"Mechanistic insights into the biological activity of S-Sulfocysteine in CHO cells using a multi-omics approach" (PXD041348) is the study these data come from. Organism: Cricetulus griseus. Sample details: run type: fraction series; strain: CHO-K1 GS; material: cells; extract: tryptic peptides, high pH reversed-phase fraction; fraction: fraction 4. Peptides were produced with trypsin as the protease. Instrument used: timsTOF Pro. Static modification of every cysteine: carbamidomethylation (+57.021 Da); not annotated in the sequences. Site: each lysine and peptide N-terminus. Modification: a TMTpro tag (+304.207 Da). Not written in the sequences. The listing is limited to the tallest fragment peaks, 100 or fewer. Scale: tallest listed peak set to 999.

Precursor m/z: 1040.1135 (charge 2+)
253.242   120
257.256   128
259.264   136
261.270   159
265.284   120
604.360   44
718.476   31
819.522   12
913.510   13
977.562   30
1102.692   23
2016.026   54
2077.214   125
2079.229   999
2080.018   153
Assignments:
ion	m/z
y4+	718.476
y5+ +T	819.522
b3+ +DLA	604.360
b6+ +PYL	977.562
precursor+	2079.229
Likeliest peptide: DLAPYLPSVTPGLK
Estimated confidence: 90%
Modifications: only the fixed ones; Chemical formula: C85[13C]14H161N17[15N]4O26; Calculated mass: 2078.2273 Da; Precursor neutral mass: 2078.212 Da